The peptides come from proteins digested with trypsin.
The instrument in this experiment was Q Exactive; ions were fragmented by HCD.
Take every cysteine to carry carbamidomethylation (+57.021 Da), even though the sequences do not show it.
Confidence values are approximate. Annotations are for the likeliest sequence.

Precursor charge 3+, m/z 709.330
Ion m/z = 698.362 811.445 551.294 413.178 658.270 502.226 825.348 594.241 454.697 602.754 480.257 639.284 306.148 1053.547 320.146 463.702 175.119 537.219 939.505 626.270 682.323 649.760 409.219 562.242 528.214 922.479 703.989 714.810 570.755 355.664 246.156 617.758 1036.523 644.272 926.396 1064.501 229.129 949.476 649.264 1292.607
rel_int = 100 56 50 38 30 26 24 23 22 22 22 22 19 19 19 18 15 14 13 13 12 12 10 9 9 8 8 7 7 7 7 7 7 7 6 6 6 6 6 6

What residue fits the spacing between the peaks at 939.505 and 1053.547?
Gap 114.042: asparagine (N), residue mass 114.043.

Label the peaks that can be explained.
y1 = 175.119; y2 = 246.156; y3 = 409.219; y4 = 480.257; y5 = 551.294; y6 = 698.362; y7 = 811.445; y8 = 939.505; y9 = 1053.547; b4 = 502.226; b5 = 639.284; b5(2+) = 320.146; b6(2+) = 355.664; b7 = 825.348; b7(2+) = 413.178; b8 = 926.396; b8(2+) = 463.702; b9(2+) = 537.219; b10(2+) = 594.241; b11(2+) = 658.270; b12(2+) = 714.810; y2-NH3 = 229.129; y8-NH3 = 922.479; y9-NH3 = 1036.523; b8-H2O(2+) = 454.697; b9-H2O(2+) = 528.214; b11-H2O(2+) = 649.264; b11-NH3(2+) = 649.760

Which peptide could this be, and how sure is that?
TREDHADTM(ox)NQLFAAYAR
P(correct): 99%

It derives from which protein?
V-type ATP synthase beta chain (atpB, A3DHP1, Acetivibrio thermocellus), residues 361 to 378; the same sequence is also encoded elsewhere (other genes: 1).

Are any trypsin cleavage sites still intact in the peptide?
The enzyme failed to cut after R2, giving a count of 1.

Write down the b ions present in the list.
b4, b5, b6, b7, b8, b9, b10, b11 and b12.

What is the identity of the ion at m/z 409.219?
That's y3 at m/z 409.219, in other words the last 3 residues (YAR), charge 1+.